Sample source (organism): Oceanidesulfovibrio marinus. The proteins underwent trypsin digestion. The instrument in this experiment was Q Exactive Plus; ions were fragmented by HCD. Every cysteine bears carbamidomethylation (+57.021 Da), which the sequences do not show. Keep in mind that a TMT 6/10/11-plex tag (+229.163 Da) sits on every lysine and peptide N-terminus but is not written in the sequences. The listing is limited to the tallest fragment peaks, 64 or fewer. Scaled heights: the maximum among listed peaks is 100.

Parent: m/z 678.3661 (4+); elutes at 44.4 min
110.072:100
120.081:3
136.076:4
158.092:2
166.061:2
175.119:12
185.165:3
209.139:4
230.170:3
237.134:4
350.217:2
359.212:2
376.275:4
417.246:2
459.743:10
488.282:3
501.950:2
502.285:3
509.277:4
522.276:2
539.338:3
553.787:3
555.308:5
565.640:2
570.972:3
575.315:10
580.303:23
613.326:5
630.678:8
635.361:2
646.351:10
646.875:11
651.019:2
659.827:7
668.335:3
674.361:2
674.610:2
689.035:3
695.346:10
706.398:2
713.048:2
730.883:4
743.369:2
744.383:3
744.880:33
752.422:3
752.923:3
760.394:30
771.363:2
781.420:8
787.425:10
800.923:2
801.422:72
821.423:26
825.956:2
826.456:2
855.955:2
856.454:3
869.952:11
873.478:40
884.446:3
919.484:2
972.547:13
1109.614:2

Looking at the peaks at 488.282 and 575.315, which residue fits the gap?
The gap amounts to 87.033; the matching residue is serine (S) at residue mass 87.032.

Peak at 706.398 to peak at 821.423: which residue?
The step is 115.025; aspartate (D) has residue mass 115.027 and matches it.

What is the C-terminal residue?
R = arginine.

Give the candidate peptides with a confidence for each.
  EYLADERPDAVIHVLNASALER (confident)

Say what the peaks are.
mz,ion
110.072,H immonium
801.422,b12(2+)
873.478,y8
744.880,b11(2+)
760.394,y7
821.423,b5
580.303,b13(3+)
972.547,y9
175.119,y1
869.952,b13(2+)
575.315,y5
646.351,y6
695.346,b10(2+)
630.678,y17(3+)
659.827,b9(2+)
613.326,b14(3+)
555.308,y10(2+)
209.139,int(HV-CO)
136.076,Y immonium
237.134,int(HV)
689.035,b16(3+)
230.170,cleaved tag
856.454,y8-NH3
488.282,y4
553.787,b7(2+)
359.212,b1
743.369,y7-NH3
1109.614,y10
635.361,b3
158.092,y1-NH3
522.276,b2
706.398,b4
919.484,b14(2+)
350.217,int(VIH)
651.019,b15(3+)
417.246,y3

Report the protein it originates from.
Ferrous iron transport protein B (feoB, A0ABX6NGD5), residues 76 to 97.

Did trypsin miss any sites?
There are none.